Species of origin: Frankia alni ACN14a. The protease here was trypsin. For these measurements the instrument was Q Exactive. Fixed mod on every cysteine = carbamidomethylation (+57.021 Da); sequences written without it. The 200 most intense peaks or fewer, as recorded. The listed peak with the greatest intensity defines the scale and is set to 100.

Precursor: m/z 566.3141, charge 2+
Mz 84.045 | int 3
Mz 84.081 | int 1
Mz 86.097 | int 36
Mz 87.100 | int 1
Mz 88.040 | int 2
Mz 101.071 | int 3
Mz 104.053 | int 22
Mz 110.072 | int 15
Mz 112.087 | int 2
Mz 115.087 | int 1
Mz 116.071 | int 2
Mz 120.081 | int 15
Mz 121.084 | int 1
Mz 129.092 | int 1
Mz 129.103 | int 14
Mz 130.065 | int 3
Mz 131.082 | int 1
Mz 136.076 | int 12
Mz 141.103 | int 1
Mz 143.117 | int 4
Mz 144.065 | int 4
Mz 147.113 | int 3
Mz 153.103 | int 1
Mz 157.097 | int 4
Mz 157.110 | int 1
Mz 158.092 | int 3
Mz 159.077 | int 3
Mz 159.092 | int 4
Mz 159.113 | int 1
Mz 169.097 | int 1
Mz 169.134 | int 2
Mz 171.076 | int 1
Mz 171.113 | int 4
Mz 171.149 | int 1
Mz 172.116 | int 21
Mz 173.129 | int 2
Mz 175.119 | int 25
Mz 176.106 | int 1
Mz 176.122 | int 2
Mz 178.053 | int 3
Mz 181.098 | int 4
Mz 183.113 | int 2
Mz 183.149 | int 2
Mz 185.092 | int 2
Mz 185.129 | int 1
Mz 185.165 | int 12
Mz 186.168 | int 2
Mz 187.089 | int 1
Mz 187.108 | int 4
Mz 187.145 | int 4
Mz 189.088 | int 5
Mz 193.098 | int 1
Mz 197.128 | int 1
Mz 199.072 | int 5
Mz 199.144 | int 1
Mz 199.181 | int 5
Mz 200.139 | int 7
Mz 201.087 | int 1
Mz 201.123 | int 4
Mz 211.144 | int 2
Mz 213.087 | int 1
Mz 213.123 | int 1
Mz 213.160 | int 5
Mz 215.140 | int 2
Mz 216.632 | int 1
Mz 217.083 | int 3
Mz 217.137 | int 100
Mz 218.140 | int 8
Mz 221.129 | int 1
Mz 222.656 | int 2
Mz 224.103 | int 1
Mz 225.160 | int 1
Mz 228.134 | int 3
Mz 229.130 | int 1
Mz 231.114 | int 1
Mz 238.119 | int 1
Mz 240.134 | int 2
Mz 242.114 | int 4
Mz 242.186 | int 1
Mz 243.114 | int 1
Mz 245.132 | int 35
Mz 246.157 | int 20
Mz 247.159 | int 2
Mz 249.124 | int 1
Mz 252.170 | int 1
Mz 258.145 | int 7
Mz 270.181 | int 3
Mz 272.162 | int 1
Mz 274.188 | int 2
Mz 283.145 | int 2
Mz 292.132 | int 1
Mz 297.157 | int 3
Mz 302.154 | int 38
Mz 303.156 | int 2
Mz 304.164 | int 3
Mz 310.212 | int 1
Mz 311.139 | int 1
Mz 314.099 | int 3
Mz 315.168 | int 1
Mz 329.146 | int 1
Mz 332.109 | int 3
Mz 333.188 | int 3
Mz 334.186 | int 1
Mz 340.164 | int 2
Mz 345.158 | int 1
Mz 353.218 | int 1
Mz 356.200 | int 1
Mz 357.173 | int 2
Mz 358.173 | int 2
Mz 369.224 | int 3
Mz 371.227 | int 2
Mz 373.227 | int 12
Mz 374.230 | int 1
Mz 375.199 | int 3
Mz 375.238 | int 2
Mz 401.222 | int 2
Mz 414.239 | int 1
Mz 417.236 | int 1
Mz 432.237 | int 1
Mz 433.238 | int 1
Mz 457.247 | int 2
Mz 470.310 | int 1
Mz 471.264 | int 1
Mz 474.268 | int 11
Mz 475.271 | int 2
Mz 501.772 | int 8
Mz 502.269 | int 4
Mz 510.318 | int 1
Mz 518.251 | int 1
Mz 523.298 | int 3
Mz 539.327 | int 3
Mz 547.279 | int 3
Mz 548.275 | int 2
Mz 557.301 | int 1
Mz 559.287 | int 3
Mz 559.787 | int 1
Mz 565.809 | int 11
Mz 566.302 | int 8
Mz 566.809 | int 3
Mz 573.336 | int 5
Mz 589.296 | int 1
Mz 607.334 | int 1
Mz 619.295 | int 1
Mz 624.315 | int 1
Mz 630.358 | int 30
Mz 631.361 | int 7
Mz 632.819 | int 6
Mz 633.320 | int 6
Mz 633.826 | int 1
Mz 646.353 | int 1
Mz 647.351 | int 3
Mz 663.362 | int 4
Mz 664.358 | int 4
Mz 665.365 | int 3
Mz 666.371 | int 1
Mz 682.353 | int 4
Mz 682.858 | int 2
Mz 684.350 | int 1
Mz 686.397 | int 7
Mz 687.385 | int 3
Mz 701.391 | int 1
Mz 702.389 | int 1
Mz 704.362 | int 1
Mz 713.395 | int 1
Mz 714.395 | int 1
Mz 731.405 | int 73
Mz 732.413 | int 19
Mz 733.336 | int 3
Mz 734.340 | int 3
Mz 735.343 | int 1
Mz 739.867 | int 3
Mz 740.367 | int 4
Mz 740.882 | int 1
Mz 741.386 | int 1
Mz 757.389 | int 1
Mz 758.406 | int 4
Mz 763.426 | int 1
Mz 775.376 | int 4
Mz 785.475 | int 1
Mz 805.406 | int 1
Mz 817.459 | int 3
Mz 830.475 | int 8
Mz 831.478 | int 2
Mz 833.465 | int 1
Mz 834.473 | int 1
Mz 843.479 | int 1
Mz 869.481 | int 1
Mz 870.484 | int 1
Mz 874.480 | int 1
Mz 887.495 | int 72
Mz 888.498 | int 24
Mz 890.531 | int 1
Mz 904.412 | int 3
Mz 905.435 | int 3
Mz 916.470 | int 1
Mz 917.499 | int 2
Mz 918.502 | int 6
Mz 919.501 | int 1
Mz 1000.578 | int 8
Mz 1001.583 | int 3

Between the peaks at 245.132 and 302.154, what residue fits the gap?
Delta = 57.022; match: glycine (G) (residue mass 57.021).

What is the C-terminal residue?
R, that is, arginine.

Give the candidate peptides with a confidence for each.
MLGVTGVVEAR
Probability: 99%

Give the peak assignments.
a2+ at 217.137; y7+ at 731.405; y9+ at 887.495; b3+ at 302.154; L/I immonium at 86.097; b2+ at 245.132; y6+ at 630.358; y1+ at 175.119; y9+ iso1 at 888.498; M immonium at 104.053; y2+ at 246.157; y7+ iso1 at 732.413; int GV-CO at 129.103; a4+ at 373.227; y4+ at 474.268; y10+ at 1000.578; y8+ at 830.475; a2+ iso1 at 218.140; int GVT at 258.145; y6+ iso1 at 631.361; y5+ at 573.336; int VT at 201.123; int GV at 157.097; int LG-CO at 143.117; int LG at 171.113; y3+ at 375.199; int TG at 159.077; b6+ at 559.287; int LGV at 270.181; E-H2O immonium at 84.045; y1-NH3+ at 158.092; y10+ iso1 at 1001.583; R-NH3 immonium at 112.087; b3+ iso1 at 303.156; int GVT-H2O at 240.134; int VT-CO at 173.129; int VT-H2O at 183.113; y3-NH3+ at 358.173; b4+ at 401.222; y8+ iso1 at 831.478; y4+ iso1 at 475.271; y1+ iso1 at 176.122; int LGVT at 371.227; y2+ iso1 at 247.159; L/I immonium iso1 at 87.100; y9-H2O+ at 869.481; int TG-CO at 131.082; y2-NH3+ at 229.130; int GVTG at 315.168; int VV-CO at 171.149; y9-H2O+ iso1 at 870.484; y7-H2O+ at 713.395; y1-H2O+ at 157.110; int EA at 201.087; a4+ iso1 at 374.230; int VV at 199.144